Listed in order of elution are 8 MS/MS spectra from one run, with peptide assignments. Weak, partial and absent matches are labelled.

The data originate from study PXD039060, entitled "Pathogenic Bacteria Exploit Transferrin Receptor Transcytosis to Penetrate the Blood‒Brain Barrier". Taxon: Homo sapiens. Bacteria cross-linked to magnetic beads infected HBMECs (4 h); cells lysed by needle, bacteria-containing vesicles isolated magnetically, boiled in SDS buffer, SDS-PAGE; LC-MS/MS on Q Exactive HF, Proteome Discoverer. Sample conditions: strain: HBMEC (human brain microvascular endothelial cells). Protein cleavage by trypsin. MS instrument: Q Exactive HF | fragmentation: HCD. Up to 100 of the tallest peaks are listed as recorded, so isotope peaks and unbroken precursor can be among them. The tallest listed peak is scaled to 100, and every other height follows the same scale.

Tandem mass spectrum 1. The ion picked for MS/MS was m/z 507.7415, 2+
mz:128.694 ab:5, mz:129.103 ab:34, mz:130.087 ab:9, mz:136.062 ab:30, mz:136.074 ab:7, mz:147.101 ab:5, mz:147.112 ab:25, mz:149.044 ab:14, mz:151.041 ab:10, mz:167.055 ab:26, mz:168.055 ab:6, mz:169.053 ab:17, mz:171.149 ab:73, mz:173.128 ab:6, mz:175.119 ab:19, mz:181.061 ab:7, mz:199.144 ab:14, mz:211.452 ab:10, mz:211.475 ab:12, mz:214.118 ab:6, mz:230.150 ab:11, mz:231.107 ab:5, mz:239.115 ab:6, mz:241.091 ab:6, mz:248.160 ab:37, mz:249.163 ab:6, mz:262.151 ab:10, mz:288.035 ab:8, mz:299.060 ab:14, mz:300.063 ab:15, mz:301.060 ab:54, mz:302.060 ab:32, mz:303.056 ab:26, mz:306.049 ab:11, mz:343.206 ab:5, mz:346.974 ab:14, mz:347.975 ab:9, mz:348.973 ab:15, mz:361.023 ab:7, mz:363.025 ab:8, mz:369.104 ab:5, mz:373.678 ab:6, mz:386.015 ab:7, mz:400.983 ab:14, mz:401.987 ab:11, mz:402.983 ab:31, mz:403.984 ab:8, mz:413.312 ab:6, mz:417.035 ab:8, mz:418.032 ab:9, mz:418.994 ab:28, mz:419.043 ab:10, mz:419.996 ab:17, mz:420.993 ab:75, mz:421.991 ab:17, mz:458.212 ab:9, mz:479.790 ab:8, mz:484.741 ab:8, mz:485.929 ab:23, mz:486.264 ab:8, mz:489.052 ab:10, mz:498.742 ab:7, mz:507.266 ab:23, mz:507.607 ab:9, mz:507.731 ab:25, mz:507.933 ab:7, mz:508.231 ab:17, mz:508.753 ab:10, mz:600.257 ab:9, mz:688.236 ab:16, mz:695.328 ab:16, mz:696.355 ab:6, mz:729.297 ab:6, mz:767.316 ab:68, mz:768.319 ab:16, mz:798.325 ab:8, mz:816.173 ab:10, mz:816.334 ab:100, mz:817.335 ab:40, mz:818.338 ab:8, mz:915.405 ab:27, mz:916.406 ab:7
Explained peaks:
- y_1 +K, 147.11
- y_2 +T, 248.16
- y_5 +TND[Cation:Na], 600.26
- y_6 +E, 729.30
- y_7 +S, 816.33
- y_8 +V, 915.41
- y_8++, 458.21
- b_2 +VV, 199.14
- b_7, 767.32
- y_1-H2O, 129.10
- y_1-NH3, 130.09
- y_2-H2O, 230.15
- y_7-H2O, 798.33
- a_2, 171.15
- parent-H2O++, 498.74
- y_2 isotope, 249.16
- b_7 isotope, 768.32
- y_7 isotope, 817.34
- y_7 2nd isotope, 818.34
- y_8 isotope, 916.41
Shortlist:
- VVSETNDTK and a sodium ion in place of a proton (+21.982 Da), position not fixed by the fragments, probability 0.90
Species: Homo sapiens

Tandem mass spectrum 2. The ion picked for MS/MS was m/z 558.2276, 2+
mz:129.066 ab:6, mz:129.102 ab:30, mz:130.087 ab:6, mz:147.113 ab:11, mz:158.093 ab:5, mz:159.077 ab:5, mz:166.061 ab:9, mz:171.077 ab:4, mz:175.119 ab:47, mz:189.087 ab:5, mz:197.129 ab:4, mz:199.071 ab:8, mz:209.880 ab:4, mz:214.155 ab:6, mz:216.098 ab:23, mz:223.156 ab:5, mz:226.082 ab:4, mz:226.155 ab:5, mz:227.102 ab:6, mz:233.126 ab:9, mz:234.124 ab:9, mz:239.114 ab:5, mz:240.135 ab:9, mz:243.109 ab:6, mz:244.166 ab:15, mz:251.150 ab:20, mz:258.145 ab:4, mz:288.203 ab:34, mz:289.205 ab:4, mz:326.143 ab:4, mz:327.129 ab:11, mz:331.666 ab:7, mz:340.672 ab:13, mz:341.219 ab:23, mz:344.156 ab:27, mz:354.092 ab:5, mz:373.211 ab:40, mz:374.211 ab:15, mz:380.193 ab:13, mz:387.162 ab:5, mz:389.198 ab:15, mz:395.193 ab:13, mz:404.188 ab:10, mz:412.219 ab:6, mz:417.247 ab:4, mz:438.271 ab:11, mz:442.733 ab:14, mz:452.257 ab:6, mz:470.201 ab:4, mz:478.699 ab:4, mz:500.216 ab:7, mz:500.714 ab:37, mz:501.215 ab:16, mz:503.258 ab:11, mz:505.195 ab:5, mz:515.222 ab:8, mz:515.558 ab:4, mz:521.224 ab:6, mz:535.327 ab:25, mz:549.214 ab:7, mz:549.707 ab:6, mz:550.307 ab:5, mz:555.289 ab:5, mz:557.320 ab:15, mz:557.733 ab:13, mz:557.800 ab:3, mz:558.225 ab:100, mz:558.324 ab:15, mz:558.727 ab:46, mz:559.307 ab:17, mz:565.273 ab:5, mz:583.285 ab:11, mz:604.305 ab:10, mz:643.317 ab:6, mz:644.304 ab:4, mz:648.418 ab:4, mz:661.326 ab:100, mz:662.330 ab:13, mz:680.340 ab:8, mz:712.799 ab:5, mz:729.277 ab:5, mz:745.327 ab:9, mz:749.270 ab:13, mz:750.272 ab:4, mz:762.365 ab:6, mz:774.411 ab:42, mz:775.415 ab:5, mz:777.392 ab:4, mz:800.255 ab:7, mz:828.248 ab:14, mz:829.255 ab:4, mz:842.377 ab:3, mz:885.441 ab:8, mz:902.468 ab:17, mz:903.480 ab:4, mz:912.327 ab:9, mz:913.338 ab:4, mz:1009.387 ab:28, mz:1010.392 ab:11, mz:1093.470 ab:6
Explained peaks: none
Shortlist: none found

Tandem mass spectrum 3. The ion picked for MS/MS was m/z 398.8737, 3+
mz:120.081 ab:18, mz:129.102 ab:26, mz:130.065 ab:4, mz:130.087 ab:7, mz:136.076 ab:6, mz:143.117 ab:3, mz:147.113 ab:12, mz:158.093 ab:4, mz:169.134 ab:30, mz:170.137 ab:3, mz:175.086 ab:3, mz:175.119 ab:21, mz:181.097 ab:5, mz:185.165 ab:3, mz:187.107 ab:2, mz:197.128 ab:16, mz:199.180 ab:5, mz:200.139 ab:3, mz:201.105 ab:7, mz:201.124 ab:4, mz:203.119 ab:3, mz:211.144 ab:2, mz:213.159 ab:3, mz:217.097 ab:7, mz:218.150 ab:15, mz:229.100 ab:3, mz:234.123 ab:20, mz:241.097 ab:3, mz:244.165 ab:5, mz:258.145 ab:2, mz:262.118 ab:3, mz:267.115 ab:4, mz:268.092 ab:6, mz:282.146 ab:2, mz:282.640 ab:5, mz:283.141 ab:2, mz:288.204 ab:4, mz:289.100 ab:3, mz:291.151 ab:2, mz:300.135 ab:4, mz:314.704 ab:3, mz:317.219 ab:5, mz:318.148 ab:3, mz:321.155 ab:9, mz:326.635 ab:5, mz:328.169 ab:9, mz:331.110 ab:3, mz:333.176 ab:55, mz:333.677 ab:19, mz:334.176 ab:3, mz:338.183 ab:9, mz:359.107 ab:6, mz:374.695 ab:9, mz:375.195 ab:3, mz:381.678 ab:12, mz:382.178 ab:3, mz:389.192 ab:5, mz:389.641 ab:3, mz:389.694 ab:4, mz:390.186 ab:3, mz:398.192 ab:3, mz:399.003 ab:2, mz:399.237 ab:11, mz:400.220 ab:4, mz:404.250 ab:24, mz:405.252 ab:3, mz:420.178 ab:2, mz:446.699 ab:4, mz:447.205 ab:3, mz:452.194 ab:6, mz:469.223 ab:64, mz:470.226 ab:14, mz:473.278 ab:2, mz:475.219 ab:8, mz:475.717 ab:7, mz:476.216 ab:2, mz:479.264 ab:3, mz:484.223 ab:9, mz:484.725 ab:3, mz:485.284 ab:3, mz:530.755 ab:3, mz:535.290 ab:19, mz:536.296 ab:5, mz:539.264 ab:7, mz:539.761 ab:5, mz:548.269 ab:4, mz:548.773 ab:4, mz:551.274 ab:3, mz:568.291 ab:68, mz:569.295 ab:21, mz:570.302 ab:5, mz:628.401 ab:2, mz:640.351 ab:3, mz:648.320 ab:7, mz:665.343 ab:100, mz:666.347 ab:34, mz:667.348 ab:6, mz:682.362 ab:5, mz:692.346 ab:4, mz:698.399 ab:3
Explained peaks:
- y_1 +K, 147.11
- y_2 +P, 244.17
- y_9++, 484.22
- y_10++ +K, 548.27
- b_6++, 326.64
- y_1-H2O, 129.10
- y_1-NH3, 130.09
- y_7-H2O++, 389.19
- y_9-H2O++, 475.22
- y_10-H2O++, 539.26
- b_2-NH3, 211.14
- y_7-H2O++ isotope, 389.69
- y_9-H2O++ isotope, 475.72
- y_9-H2O++ 2nd isotope, 476.22
- y_9++ isotope, 484.73
- y_10-H2O++ isotope, 539.76
- y_10++ isotope, 548.77
Shortlist:
- VKGDVDVSLPK, carrying a calcium ion in place of two protons (+37.947 Da) at an undetermined site, probability 0.40

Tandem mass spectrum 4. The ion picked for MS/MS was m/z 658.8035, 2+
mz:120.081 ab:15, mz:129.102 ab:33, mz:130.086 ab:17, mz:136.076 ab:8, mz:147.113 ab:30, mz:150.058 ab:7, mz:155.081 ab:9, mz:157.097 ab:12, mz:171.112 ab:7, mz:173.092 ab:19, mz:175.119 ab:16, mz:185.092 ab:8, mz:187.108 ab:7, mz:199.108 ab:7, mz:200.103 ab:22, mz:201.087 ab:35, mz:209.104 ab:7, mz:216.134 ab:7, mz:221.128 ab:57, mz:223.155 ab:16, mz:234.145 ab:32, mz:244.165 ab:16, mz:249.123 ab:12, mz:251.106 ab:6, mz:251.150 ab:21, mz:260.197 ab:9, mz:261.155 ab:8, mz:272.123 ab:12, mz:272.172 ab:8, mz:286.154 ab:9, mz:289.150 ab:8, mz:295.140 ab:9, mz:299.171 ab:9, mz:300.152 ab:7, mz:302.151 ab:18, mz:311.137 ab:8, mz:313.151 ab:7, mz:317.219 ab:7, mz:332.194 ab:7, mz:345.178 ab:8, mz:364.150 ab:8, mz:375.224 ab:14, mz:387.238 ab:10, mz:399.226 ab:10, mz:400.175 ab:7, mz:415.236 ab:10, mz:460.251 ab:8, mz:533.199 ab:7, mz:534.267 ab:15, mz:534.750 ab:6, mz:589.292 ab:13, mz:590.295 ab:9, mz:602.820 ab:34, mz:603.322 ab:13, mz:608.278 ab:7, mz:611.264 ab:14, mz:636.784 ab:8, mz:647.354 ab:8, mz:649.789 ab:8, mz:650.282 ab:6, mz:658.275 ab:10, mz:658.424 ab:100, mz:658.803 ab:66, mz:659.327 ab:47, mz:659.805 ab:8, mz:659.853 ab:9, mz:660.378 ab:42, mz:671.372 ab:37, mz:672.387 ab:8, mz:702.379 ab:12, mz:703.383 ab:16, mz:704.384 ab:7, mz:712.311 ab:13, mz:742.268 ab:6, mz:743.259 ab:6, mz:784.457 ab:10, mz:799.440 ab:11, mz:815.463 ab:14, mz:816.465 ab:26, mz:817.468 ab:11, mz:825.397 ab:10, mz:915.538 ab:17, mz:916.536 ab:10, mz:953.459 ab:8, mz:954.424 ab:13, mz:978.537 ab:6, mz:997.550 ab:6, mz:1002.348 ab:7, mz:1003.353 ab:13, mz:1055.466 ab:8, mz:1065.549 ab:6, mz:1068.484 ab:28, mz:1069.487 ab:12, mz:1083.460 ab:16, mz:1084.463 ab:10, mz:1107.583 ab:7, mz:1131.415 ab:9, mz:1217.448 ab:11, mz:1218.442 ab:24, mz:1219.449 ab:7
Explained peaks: none
Shortlist: no confident match

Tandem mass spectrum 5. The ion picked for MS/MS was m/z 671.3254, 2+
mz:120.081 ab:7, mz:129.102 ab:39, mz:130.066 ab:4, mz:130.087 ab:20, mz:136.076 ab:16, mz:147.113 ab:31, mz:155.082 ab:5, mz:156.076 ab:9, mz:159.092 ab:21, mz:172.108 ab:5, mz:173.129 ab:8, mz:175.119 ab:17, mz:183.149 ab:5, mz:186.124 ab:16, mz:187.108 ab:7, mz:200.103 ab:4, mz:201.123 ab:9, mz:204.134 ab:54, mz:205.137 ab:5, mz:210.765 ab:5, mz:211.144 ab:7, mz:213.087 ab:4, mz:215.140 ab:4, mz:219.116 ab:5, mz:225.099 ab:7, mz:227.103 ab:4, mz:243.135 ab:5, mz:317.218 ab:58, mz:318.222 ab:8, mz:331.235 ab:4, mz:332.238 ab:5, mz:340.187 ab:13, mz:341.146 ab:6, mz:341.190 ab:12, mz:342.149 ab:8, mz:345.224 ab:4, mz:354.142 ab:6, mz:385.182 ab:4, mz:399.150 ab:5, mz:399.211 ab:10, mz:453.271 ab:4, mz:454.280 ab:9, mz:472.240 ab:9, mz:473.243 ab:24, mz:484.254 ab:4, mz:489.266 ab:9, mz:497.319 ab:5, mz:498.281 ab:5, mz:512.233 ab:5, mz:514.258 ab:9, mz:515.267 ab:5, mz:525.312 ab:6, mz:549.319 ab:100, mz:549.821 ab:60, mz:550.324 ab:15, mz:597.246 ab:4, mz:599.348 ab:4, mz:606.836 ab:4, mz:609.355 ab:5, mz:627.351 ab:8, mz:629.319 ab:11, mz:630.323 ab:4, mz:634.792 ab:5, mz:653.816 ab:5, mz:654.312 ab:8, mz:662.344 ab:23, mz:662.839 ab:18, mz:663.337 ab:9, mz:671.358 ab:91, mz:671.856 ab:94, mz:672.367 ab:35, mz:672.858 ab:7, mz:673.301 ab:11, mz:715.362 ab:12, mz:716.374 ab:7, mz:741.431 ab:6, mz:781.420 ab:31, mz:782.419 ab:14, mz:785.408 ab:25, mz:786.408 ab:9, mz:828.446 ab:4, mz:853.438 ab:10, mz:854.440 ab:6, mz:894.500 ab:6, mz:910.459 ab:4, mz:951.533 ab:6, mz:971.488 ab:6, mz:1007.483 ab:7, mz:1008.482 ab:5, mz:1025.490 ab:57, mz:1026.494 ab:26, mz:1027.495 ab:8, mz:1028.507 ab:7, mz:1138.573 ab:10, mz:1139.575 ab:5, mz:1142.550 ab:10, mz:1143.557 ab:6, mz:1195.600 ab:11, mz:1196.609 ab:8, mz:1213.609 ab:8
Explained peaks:
- y_1 +R, 175.12
- y_3 +SH, 399.21
- y_4 +V, 498.28
- y_5 +M, 629.32
- y_7 +GV, 785.41
- y_8 +W, 971.49
- y_10 +NG, 1142.55
- b_2 +QA, 200.10
- b_4-NH3, 354.14
- b_6-NH3, 597.25
- a_2, 172.11
- W immonium, 159.09
- y_5 isotope, 630.32
- y_7 isotope, 786.41
- y_10 isotope, 1143.56
Shortlist:
- QANGWGVMVSHR, probability 0.90
Species: Homo sapiens
Order not shown by the fragments: Q1-A2, N3-G4, G6-V7, S10-H11

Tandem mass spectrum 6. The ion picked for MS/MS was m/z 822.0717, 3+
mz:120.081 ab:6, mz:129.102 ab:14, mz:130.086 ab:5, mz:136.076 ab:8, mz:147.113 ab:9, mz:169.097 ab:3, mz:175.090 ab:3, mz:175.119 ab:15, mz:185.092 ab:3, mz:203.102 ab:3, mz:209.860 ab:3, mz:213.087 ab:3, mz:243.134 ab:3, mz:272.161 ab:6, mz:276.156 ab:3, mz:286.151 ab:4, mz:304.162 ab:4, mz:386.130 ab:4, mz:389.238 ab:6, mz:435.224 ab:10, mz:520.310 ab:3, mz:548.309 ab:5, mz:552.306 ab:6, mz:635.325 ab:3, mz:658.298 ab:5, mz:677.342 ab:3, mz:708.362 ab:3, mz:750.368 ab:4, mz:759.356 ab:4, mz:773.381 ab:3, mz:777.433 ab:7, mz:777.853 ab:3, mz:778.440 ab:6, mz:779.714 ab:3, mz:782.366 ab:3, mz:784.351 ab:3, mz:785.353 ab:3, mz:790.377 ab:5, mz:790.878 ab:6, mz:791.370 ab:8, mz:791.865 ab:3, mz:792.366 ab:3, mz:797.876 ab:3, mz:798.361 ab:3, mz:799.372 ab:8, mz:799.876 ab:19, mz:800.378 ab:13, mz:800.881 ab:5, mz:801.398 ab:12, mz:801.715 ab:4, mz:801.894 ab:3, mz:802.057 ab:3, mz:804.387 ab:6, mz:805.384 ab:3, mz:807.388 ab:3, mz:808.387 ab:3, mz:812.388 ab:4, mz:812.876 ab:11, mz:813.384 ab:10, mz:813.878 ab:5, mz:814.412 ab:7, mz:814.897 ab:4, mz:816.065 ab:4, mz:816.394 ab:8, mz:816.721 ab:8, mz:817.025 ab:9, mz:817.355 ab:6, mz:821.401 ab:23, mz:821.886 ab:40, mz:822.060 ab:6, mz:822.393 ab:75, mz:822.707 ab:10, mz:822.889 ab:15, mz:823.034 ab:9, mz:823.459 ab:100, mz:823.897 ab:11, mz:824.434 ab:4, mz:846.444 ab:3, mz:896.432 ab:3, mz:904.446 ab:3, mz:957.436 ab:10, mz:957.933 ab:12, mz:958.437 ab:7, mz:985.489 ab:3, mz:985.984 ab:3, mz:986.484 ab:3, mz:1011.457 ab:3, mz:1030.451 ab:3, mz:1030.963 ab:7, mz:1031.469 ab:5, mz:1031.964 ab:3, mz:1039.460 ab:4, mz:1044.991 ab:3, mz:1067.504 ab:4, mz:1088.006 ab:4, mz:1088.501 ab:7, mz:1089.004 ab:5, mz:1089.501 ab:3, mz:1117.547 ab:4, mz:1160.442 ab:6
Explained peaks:
- y_1 +K, 147.11
- y_6, 812.39
- y_15++, 846.44
- y_17++ +YD, 985.49
- y_19++ +TY, 1117.55
- b_11++, 635.33
- y_1-H2O, 129.10
- y_1-NH3, 130.09
- b_2-H2O, 213.09
- b_18-NH3++, 1030.45
- a_2, 203.10
- parent-H2O+++, 816.07
- parent-NH3+++, 816.39
- Y immonium, 136.08
- parent-NH3+++ isotope, 816.72
- y_17++ isotope, 985.98
- y_17++ 2nd isotope, 986.48
Shortlist:
- ETTYYDVLGVKPNATQEELKK + a calcium ion in place of two protons (+37.947 Da) (site open), probability 0.75

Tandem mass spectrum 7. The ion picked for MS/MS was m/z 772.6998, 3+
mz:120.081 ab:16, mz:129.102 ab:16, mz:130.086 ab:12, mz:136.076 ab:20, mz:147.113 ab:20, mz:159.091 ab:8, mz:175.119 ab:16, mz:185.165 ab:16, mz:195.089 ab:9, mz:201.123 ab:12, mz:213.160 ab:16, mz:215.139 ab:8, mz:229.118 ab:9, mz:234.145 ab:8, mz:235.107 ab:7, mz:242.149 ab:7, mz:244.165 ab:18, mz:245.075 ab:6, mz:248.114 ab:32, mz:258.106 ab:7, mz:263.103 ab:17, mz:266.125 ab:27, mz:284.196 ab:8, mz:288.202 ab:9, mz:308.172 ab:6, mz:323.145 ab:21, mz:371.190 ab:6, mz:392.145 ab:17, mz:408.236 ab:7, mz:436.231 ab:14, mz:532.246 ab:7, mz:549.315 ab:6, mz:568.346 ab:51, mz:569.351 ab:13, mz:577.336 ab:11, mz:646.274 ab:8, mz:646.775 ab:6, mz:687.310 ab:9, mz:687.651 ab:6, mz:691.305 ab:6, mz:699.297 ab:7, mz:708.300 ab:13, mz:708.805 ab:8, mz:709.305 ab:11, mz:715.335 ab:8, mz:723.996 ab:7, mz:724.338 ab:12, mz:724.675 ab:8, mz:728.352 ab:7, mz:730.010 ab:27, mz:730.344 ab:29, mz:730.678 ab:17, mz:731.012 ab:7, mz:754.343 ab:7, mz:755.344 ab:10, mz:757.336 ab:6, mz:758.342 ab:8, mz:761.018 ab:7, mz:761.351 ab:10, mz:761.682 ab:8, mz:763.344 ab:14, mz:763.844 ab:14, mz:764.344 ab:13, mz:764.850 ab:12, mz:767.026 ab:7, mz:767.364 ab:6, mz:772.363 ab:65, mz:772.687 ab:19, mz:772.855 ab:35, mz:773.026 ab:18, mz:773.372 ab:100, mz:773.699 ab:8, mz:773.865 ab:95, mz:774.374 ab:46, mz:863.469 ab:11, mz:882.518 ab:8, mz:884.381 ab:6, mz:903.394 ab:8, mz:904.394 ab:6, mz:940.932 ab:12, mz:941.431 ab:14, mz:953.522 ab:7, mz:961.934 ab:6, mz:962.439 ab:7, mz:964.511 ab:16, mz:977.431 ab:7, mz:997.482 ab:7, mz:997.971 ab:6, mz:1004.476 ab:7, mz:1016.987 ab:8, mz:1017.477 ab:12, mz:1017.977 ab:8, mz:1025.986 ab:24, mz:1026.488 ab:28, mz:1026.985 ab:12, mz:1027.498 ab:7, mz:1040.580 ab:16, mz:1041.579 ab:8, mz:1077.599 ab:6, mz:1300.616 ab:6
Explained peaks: none
Shortlist: none found

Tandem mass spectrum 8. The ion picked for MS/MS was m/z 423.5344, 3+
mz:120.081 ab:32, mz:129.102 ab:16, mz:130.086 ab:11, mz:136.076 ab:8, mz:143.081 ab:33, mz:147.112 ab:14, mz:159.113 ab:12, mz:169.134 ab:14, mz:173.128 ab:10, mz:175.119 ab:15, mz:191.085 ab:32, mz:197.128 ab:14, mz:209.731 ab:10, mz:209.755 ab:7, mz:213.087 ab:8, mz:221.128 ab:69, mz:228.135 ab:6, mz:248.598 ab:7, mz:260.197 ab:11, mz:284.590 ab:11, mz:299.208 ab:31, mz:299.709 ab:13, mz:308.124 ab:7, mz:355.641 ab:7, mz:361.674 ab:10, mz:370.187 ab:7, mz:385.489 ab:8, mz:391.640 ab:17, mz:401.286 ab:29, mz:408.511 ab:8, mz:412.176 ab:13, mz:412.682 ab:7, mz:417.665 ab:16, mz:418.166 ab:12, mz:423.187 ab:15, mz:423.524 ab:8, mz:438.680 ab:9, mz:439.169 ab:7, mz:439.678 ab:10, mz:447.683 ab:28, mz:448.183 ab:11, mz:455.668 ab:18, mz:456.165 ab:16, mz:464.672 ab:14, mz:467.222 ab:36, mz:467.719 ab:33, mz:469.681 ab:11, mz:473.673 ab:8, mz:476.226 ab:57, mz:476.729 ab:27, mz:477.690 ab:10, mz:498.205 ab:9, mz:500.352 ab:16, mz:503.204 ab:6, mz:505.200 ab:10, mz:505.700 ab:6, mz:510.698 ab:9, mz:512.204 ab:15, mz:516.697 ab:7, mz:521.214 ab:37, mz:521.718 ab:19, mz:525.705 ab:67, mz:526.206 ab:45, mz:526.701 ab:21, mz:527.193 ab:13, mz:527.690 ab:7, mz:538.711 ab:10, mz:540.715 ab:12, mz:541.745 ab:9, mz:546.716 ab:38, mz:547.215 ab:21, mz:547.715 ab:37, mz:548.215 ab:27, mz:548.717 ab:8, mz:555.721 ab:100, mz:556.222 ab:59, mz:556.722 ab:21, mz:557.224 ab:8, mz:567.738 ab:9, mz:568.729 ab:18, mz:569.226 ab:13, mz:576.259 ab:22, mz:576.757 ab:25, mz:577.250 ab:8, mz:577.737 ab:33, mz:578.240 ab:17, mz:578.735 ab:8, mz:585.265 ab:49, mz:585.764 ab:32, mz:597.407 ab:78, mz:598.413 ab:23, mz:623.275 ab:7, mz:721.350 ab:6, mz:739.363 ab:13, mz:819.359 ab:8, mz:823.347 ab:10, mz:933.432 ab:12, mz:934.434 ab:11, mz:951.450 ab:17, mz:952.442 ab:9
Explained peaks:
- y_1 +K, 147.11
- y_2 +L, 260.20
- y_6, 739.36
- y_6++, 370.19
- y_8 +PD, 951.45
- y_8++, 476.23
- y_9++ +M, 541.75
- y_10++ +S, 585.27
- y_1-H2O, 129.10
- y_1-NH3, 130.09
- y_5-NH3, 623.28
- y_6-H2O, 721.35
- y_6-NH3++, 361.67
- y_8-H2O, 933.43
- y_8-H2O++, 467.22
- y_10-H2O++, 576.26
- y_10-NH3++, 576.76
- a_2, 159.11
- y_8-H2O++ isotope, 467.72
- y_8++ isotope, 476.73
- y_10++ isotope, 585.76
- y_8-H2O isotope, 934.43
Shortlist:
- VSMPDVDLNLK with a calcium ion in place of two protons (+37.947 Da); the site is not settled, probability 0.90
Species: Homo sapiens